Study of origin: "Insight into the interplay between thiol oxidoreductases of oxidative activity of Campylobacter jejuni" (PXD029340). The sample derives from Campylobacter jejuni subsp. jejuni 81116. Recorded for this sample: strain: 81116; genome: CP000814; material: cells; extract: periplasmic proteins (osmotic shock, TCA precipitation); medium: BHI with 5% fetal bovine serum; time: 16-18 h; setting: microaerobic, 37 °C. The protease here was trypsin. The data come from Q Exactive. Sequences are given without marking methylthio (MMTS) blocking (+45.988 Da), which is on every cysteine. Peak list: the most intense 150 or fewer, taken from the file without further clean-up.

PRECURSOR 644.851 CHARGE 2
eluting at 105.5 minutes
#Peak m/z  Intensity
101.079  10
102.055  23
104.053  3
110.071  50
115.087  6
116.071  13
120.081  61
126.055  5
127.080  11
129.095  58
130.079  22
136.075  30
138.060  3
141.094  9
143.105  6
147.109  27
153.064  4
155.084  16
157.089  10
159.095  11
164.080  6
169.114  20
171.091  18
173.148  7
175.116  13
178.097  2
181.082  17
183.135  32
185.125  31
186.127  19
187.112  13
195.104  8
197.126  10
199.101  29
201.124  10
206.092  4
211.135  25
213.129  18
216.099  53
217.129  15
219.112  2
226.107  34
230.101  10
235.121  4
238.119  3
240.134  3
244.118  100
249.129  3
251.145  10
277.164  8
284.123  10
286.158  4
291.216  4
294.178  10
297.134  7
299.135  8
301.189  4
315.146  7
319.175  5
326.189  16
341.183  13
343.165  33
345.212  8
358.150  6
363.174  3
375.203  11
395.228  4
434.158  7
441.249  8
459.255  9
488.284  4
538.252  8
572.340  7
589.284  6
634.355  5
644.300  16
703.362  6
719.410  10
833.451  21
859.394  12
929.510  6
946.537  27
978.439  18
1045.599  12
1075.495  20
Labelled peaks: 345.212 (y3) | 459.255 (y4) | 572.340 (y5) | 719.410 (y6) | 833.451 (y7) | 946.537 (y8) | 1045.599 (y9) | 343.165 (b3) | 441.249 (y4-18) | 929.510 (y8-17) | 216.099 (a2) | 375.203 (internal LNF) | 488.284 (internal LNFL) | 102.055 (immonium E) | 120.081 (immonium F)
Assignment: NEVLNFLNTPK
Confidence: firm, 99%
Calculated mass: 1287.6823 Da
Share of listed intensity explained: 23%
Cleavages seen: 7 of 10
Precursor neutral mass: 1287.687 Da